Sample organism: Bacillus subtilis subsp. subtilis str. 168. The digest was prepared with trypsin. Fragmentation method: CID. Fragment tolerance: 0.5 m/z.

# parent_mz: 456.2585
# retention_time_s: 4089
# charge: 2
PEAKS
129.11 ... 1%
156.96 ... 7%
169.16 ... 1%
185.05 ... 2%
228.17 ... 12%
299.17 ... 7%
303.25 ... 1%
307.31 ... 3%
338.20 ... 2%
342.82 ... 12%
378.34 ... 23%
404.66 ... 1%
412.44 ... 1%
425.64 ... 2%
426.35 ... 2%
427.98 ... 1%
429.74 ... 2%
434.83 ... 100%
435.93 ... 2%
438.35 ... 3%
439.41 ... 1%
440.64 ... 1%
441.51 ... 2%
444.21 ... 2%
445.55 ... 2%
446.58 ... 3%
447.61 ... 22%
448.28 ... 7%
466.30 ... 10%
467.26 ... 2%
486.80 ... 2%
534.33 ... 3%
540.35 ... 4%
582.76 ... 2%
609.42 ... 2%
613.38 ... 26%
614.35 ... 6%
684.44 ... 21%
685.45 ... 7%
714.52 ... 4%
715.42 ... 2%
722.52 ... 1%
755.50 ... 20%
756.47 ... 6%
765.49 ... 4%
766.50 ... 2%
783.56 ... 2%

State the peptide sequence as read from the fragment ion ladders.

Precursor m/z 456.2585, charge 2+, neutral mass 910.502 Da.

For the y series, read from the C-terminus and start from water plus a proton (19.018):
y2 303.25: +284.23 = tentatively F + H, or H + M(+15.99), or K/Q + R, order unknown
y3 466.30: +163.05 = Y
y4 613.38: +147.08 = F
y5 684.44: +71.06 = A
y6 755.50: +71.06 = A
From the last y ion to the whole peptide (MH+): 156.01 = tentatively R, or G + V, order unknown

b-ion ladder, read starting at the N-terminus, from a single proton (1.007):
b2 228.17: +227.16 = tentatively A + R, or K/Q + V, or L/I + N, order unknown
b3 299.17: +71.00 = A
b 765.49: +466.32 = a gap that this step does not resolve
Spacing between the final b ion and MH+ minus water: 128.01 = K/Q

b 765.49 plus y 303.25 differs from the neutral mass plus two protons by 156.22 = R

Result: [156.01]AAFYR(K/Q), incomplete where a mass is shown.

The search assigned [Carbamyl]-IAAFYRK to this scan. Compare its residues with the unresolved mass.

[Carbamyl]-I weighs 156.090, for the gap of 156.01.
Whole peptide: calculated 910.502 Da, measured 910.502.

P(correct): 85%
Interpreted peaks: y4 613.38 | y6++ 378.34 | prec-H2O++ 447.61 | y5 684.44 | y6 755.50 | y5++ 342.82 | b2 228.17 | y3 466.30 | y3-H2O 448.28 | y5 iso1 685.45 | b3 299.17 | y4 iso1 614.35 | y6 iso1 756.47 | b6 765.49 | y4++ 307.31 | b6 iso1 766.50 | y3 iso1 467.26 | y2 303.25